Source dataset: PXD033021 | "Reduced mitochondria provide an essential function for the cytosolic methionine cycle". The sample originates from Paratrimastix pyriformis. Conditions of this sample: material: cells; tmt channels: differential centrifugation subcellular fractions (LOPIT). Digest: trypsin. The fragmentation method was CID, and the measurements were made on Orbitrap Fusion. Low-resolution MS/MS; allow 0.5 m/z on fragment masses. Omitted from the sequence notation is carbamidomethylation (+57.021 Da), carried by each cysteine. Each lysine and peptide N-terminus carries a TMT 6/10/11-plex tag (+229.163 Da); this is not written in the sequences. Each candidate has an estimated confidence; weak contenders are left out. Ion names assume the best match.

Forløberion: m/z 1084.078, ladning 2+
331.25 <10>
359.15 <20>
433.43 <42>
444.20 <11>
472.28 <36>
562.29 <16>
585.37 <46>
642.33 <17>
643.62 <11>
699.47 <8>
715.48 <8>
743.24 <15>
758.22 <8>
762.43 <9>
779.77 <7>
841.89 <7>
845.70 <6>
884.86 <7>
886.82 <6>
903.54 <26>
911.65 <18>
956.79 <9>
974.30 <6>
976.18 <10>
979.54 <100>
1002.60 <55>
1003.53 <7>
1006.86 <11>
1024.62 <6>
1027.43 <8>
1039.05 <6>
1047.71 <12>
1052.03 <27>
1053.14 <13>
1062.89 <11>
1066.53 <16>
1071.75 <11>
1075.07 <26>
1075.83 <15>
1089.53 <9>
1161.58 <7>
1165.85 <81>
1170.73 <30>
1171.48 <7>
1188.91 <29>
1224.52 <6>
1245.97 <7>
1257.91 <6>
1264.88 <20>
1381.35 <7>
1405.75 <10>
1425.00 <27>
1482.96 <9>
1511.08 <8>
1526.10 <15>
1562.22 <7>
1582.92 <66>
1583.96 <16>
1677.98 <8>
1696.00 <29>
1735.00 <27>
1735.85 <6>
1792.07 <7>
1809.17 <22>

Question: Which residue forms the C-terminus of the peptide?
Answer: Lysine, written K.

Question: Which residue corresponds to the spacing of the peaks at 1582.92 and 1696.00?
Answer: Observed difference: 113.08. Matching residue: leucine or isoleucine (L/I). Residue mass: 113.08.

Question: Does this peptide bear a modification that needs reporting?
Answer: None to report.

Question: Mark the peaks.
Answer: 433.43 [y2 +GK], 562.29 [y3 +E], 762.43 [y5 +TV], 979.54 [y7 +GC], 1165.85 [y9 +SV], 1264.88 [y10 +V], 1425.00 [y11 +C], 1582.92 [y13 +GT], 1696.00 [y14 +L], 1809.17 [y15 +I], 359.15 [b1 +E], 472.28 [b2 +I], 585.37 [b3 +L], 642.33 [b4 +G], 903.54 [b6 +TC], 1002.60 [b7 +V], 1089.53 [b8 +S], 1188.91 [b9 +V], 1245.97 [b10 +G], 1405.75 [b11 +C], 1735.00 [b14 +TVE], 643.62 [y4-H2O], 1677.98 [y14-H2O], 1071.75 [b8-H2O], 1170.73 [b9-H2O], 331.25 [a1], 444.20 [a2], 715.48 [a5], 1075.07 [precursor-H2O^2+], 1003.53 [b7 13C], 1583.96 [y13 13C], 1735.85 [b14 13C]

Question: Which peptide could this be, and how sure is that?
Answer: EILGTCVSVGCTVEGK - firm

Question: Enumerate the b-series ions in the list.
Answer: b1, b2, b3, b4, b6, b7, b8, b9, b10, b11 and b14.

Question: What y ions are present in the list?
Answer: y2, y3, y5, y7, y9, y10, y11, y13, y14 and y15.

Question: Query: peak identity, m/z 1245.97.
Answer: m/z 1245.97 is identified as b10, representing the first 10 residues (EILGTCVSVG), charge 1+.

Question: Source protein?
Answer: 60S ribosomal protein L12-A (PAPYR_9600, A0ABQ8UAS1), residues 131 to 146.